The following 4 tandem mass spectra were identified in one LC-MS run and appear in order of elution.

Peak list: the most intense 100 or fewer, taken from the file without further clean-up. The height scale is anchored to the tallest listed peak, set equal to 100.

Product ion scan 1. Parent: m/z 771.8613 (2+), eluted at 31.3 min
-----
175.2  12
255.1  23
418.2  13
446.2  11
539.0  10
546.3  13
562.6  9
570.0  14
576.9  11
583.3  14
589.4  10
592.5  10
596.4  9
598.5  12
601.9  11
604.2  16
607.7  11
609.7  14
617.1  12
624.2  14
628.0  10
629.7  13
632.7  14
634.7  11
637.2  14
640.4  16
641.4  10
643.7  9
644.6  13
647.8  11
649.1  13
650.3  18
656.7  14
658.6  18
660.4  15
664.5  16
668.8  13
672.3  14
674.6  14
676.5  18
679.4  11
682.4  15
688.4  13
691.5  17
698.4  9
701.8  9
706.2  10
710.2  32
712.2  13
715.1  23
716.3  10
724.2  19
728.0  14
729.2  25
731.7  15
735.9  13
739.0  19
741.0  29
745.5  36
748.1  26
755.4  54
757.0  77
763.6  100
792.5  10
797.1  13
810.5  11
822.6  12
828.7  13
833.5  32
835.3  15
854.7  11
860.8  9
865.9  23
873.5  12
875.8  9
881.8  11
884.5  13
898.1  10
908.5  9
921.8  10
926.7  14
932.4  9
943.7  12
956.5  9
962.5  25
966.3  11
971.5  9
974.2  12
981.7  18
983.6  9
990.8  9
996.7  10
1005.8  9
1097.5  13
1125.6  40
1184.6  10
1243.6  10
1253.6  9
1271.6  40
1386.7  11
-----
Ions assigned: 446.2 = y4 | 833.5 = y8 | 962.5 = y9 +E | 1125.6 = y10 +Y | 418.2 = b4 | 710.2 = b6 +YE | 1097.5 = b10 | 1184.6 = b11 +S | 1271.6 = b12 +S | 1253.6 = b12-H2O | 682.4 = a6 | 175.2 = b2 or y1
ID: SSSRYESSVNSSPR - 99%
Chemical formula: C61H99N21O26
Share of listed intensity explained: 15%
Taxon: Pogona vitticeps
Stretches of unproven order: S1-R4, S7-N10, P13-R14

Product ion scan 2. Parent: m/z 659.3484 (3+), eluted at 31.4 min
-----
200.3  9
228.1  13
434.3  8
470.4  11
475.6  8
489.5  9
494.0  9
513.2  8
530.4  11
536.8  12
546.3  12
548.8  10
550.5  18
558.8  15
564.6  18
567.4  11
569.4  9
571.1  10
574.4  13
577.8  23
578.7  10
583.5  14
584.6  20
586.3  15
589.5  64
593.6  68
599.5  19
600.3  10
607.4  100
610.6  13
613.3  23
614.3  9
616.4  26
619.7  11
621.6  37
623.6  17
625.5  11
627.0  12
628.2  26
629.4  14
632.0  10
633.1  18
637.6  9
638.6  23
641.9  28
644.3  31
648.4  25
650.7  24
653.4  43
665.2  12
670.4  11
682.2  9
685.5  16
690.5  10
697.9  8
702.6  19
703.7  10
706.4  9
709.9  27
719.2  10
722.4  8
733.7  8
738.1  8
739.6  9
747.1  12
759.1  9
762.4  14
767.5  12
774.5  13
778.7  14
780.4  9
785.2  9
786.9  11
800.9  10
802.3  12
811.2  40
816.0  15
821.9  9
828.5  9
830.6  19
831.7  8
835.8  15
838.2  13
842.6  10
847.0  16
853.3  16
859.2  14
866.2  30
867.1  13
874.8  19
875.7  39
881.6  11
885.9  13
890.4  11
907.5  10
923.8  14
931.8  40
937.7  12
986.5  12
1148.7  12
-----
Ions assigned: 574.4 = y5 | 702.6 = y6 +Q | 1148.7 = y10 | 767.5 = y13²⁺ +EKQ | 811.2 = y14²⁺ +S | 931.8 = y16²⁺ +NQ | 621.6 = y16³⁺ | 228.1 = b2 +IN | 828.5 = b7 | 859.2 = b15²⁺ | 653.4 = p-H2O³⁺ | 703.7 = y6 M+1
ID: INQSEKQSTEEQSKVIK - 99%
Chemical formula: C82H142N24O32
Share of listed intensity explained: 16%
Taxon: Pogona vitticeps
Stretches of unproven order: E5-Q7, S8-E11, S13-V15, I16-K17

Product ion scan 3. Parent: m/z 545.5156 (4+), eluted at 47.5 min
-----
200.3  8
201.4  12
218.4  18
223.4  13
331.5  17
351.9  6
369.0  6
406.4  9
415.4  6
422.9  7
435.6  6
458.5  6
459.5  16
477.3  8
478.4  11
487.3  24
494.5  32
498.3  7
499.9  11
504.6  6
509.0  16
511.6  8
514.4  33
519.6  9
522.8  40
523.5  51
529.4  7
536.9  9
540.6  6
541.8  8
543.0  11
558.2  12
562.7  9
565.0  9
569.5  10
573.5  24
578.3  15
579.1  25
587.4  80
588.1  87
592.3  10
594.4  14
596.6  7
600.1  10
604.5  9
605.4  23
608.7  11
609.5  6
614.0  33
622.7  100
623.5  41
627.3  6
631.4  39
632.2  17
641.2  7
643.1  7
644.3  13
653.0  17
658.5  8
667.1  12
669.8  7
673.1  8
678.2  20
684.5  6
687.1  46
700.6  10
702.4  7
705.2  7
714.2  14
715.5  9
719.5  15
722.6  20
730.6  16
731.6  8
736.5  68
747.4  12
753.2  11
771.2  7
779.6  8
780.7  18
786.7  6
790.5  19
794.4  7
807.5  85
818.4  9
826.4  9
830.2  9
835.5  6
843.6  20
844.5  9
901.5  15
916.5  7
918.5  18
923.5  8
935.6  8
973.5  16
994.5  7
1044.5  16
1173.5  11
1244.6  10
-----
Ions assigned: 218.4 = y2 +AK | 331.5 = y3 +L | 494.5 = y4 +Y | 622.7 = y5 +Q | 736.5 = y6 +N | 369.0 = y6²⁺ | 807.5 = y7 +A | 935.6 = y8 +Q | 715.5 = b6 | 422.9 = b7²⁺ +E | 973.5 = b8 +E | 487.3 = b8²⁺ | 1044.5 = b9 +A | 522.8 = b9²⁺ | 1173.5 = b10 +E | 587.4 = b10²⁺ | 1244.6 = b11 +A | 687.1 = b12²⁺ +Q | 722.6 = b13²⁺ +A | 779.6 = b14²⁺ +N | 843.6 = b15²⁺ +Q | 200.3 = y2-H2O | 201.4 = y2-NH3 | 477.3 = y4-NH3 | 605.4 = y5-NH3 | 719.5 = y6-NH3 | 790.5 = y7-NH3 | 614.0 = b11-H2O²⁺ | 623.5 = y5 M+1
ID: SYKHQAEEAEAQANQYLAK - 99%
Chemical formula: C94H143N27O33
Share of listed intensity explained: 47%
Taxon: Pogona vitticeps
Stretches of unproven order: S1-A6, A18-K19

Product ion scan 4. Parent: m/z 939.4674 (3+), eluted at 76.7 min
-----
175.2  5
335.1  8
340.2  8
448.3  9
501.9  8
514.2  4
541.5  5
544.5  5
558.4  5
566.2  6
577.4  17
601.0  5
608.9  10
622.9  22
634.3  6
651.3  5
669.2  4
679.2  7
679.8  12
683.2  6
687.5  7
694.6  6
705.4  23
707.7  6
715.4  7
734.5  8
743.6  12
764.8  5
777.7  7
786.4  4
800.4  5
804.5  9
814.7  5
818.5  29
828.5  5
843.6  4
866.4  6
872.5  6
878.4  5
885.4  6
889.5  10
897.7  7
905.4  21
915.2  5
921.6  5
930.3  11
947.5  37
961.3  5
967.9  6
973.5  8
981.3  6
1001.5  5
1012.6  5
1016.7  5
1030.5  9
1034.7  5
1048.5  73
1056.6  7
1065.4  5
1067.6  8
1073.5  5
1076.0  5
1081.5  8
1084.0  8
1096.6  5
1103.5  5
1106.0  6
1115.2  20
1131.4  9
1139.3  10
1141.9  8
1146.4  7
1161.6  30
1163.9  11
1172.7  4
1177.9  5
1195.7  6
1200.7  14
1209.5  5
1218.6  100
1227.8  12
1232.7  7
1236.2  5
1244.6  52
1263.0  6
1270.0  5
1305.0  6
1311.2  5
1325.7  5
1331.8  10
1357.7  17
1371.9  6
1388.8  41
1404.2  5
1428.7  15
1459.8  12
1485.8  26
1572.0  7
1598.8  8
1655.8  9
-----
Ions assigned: 175.2 = y1 +R | 335.1 = y2 +C(cam) | 448.3 = y3 +L | 577.4 = y4 +E | 705.4 = y5 +Q | 818.5 = y6 +L | 947.5 = y7 +E | 1048.5 = y8 +T | 1161.6 = y9 +L | 1218.6 = y10 +G | 1331.8 = y11 +L | 1388.8 = y12 +G | 1459.8 = y13 +A | 905.4 = b7 | 501.9 = b8²⁺ +P | 1244.6 = b10 +LE | 622.9 = b10²⁺ | 1357.7 = b11 +L | 679.8 = b11²⁺ | 1428.7 = b12 +A | 1485.8 = b13 +G | 743.6 = b13²⁺ | 1598.8 = b14 +L | 1655.8 = b15 +G | 828.5 = b15²⁺ | 1056.6 = b19²⁺ | 1030.5 = y8-H2O | 1200.7 = y10-H2O | 786.4 = b6-H2O | 734.5 = b13-H2O²⁺
ID: YLTEHC(cam)TPLELAGLGLTELQELC(cam)R - 99%
Chemical formula: C122H198N32O40S2
Share of listed intensity explained: 59%
Taxon: Pogona vitticeps
Stretches of unproven order: Y1-T7, L9-E10

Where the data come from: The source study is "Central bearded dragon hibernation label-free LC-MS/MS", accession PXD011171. The sample derives from Pogona vitticeps. Digest: trypsin. The data come from Orbitrap Fusion Lumos. Fragment m/z values are accurate only to about 0.5.